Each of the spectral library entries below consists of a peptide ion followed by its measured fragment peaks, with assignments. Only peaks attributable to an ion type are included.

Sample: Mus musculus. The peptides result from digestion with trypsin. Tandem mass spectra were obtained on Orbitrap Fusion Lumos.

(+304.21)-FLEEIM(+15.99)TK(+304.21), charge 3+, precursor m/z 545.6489
120.081 ... 19 immonium F
305.215 ... 31 cleaved tag
424.288 ... 13 a1+
451.320 ... 100 y1+
452.283 ... 70 b1+
534.357 ... 13 y2-H2O+
537.373 ... 5 a2+
552.368 ... 55 y2+
565.367 ... 49 b2+
583.324 ... 14 y7-H2O++
635.404 ... 31 y3-CH4SO+
666.415 ... 7 a3+
681.393 ... 14 y3-H2O+
694.410 ... 68 b3+
699.403 ... 17 y3+
748.490 ... 4 y4-CH4SO+
795.458 ... 17 y4-NH3+
805.441 ... 4 b4-H2O+
823.453 ... 97 b4+
936.537 ... 9 b5+
Chance of being right: 99%

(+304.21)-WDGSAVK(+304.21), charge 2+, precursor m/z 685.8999
305.214 ... 85 cleaved tag
451.319 ... 100 y1+
463.298 ... 19 a1+
491.293 ... 9 b1+
550.388 ... 12 y2+
606.319 ... 38 b2+
621.424 ... 12 y3+
708.455 ... 8 y4+
722.378 ... 11 a4+
750.373 ... 19 b4+
765.478 ... 21 y5+
821.409 ... 28 b5+
880.503 ... 11 y6+
920.479 ... 25 b6+
Chance of being right: 99%

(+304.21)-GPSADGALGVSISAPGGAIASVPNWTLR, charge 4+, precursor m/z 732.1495
155.081 ... 4 internal PG
173.128 ... 4 internal SI-CO
175.118 ... 11 y1+
201.123 ... 5 internal SI
212.102 ... 17 internal PN
226.118 ... 4 internal APG
244.092 ... 6 internal ADG
283.139 ... 25 internal APGG
305.214 ... 13 cleaved tag
362.235 ... 10 b1+
396.223 ... 9 internal PGGAI
398.181 ... 4 internal PNW
467.260 ... 7 internal PGGAIA
528.309 ... 9 b3-H2O+
546.320 ... 17 b3+
599.346 ... 14 b4-H2O+
617.357 ... 12 b4+
689.371 ... 5 y5+
769.399 ... 7 y6-NH3+
786.424 ... 100 y6+
789.405 ... 56 b6+
832.447 ... 9 a7+
842.431 ... 9 b7-H2O+
860.442 ... 100 b7+
885.492 ... 8 y7+
972.524 ... 47 y8+
1030.547 ... 33 b9+
1043.563 ... 44 y9+
1129.615 ... 6 b10+
1156.645 ... 11 y10+
1198.636 ... 7 b11-H2O+
1341.724 ... 8 y13+
1438.776 ... 27 y14+
Chance of being right: 99%

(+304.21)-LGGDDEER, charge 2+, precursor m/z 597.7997
112.087 ... 8 immonium R-NH3
157.108 ... 3 y1-H2O+
158.092 ... 24 y1-NH3+
175.118 ... 100 y1+
217.081 ... 4 internal DE-CO
230.076 ... 4 internal GGD
231.060 ... 5 internal DD
245.076 ... 10 internal DE
286.150 ... 6 y2-H2O+
287.134 ... 16 y2-NH3+
288.082 ... 4 internal GDD
304.161 ... 85 y2+
305.214 ... 16 cleaved tag
345.103 ... 11 internal GGDD
360.103 ... 3 internal DDE
390.303 ... 12 a1+
415.193 ... 11 y3-H2O+
416.176 ... 5 y3-NH3+
418.298 ... 21 b1+
433.203 ... 89 y3+
475.318 ... 8 b2+
530.219 ... 5 y4-H2O+
531.203 ... 7 y4-NH3+
532.340 ... 6 b3+
548.230 ... 62 y4+
646.230 ... 4 y5-NH3+
647.367 ... 17 b4+
663.256 ... 4 y5+
720.276 ... 4 y6+
760.273 ... 10 y7-NH3+
762.393 ... 32 b5+
777.299 ... 21 y7+
863.441 ... 5 a6+
891.436 ... 12 b6+
Chance of being right: 99%

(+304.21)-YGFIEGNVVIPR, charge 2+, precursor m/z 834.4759
120.080 ... 34 immonium F
136.075 ... 36 immonium Y
158.092 ... 15 y1-NH3+
175.118 ... 69 y1+
255.144 ... 62 y2-NH3+
271.139 ... 25 internal GNV
272.171 ... 88 y2+
301.114 ... 11 internal EGN
305.214 ... 66 cleaved tag
370.207 ... 12 internal GNVV
385.255 ... 23 y3+
440.281 ... 38 a1+
468.277 ... 35 b1+
484.323 ... 25 y4+
525.297 ... 21 b2+
583.391 ... 11 y5+
644.370 ... 19 a3+
672.366 ... 84 b3+
680.407 ... 11 y6-NH3+
754.455 ... 100 y7+
785.450 ... 47 b4+
883.496 ... 22 y8+
914.491 ... 23 b5+
971.512 ... 17 b6+
996.580 ... 15 y9+
1085.556 ... 57 b7+
1184.623 ... 23 b8+
1200.671 ... 58 y11+
Chance of being right: 99%

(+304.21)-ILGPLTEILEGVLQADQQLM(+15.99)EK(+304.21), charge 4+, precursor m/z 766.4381
213.086 ... 7 internal TE-H2O
215.138 ... 9 internal LT
231.097 ... 8 internal TE
242.149 ... 14 internal LQ
243.133 ... 15 internal EI
244.092 ... 7 internal DQ
286.139 ... 8 internal EGV
300.155 ... 10 internal LEG
305.214 ... 17 cleaved tag
315.129 ... 8 internal QAD
390.303 ... 8 a1+
418.298 ... 42 b1+
443.188 ... 8 internal QADQ
451.319 ... 86 y1+
531.382 ... 36 b2+
562.352 ... 10 y2-H2O+
580.361 ... 44 y2+
588.403 ... 100 b3+
663.398 ... 32 y3-CH4SO+
685.456 ... 29 b4+
727.396 ... 43 y3+
770.544 ... 7 a5+
776.483 ... 20 y4-CH4SO+
798.539 ... 52 b5+
840.480 ... 18 y4+
881.576 ... 79 b6-H2O+
899.588 ... 10 b6+
968.538 ... 8 y5+
1010.619 ... 65 b7-H2O+
1028.629 ... 93 b7+
1141.713 ... 41 b8+
1147.625 ... 7 y7-CH4SO+
1218.660 ... 8 y8-CH4SO+
1254.795 ... 9 b9+
1282.660 ... 8 y8+
Chance of being right: 99%